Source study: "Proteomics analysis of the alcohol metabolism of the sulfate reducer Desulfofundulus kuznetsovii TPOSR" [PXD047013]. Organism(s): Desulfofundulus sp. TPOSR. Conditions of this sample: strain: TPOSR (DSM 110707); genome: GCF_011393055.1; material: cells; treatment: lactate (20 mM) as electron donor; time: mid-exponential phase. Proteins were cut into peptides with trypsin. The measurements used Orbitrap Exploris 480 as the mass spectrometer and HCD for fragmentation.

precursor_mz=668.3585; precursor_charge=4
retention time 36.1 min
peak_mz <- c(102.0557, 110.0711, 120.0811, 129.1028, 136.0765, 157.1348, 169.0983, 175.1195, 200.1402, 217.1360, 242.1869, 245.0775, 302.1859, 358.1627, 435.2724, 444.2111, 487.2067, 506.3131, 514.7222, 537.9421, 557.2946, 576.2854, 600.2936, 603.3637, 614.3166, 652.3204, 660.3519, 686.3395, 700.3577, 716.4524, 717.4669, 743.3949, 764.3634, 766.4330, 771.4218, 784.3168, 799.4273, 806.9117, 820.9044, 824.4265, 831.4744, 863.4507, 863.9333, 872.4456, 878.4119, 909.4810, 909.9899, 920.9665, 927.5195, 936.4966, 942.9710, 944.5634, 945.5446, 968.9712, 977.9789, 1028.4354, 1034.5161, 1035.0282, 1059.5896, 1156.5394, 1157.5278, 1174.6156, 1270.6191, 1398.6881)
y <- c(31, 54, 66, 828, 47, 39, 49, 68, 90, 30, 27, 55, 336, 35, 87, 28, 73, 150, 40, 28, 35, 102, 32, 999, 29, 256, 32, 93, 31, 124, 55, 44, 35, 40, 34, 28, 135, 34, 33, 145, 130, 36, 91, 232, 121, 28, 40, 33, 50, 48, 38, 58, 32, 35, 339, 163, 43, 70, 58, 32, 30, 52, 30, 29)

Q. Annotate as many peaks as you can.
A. 102.06 [immonium E]; 110.07 [immonium H]; 120.08 [immonium F]; 169.10 [internal PA]; 175.12 [y1]; 200.14 [b2]; 242.19 [internal IK]; 245.08 [internal DE]; 302.19 [y5²⁺]; 358.16 [internal DEL]; 435.27 [y3]; 444.21 [b4]; 487.21 [internal DELE]; 506.31 [y4]; 537.94 [b14³⁺]; 557.29 [b5]; 576.29 [b15³⁺]; 603.36 [y5]; 652.32 [b17³⁺]; 686.34 [b6]; 716.45 [y6]; 799.43 [b7]; 824.43 [y21³⁺]; 831.47 [y7]; 863.45 [y15-H2O²⁺]; 863.93 [b15²⁺]; 872.45 [y15²⁺]; 927.52 [b8]; 936.50 [y16²⁺]; 944.56 [y8]; 968.97 [b17-H2O²⁺]; 977.98 [b17²⁺]; 1034.52 [b18²⁺]; 1059.59 [y9]; 1174.62 [y10]; 1398.69 [y12]

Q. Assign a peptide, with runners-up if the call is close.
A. AKDELEIKPFTSHDDLDIPAFLR
Posterior probability: 0.90
Alternative assignments: none in contention

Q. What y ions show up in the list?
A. y1, y3, y4, y5, y6, y7, y8, y9, y10, y12, y15, y16 and y21.

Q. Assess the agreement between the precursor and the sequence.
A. With a calculated m/z of 668.3498, the error comes to +13.0 ppm.

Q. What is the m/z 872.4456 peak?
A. m/z 872.4456 is identified as y15²⁺, representing the last 15 residues (PFTSHDDLDIPAFLR), charge 2+.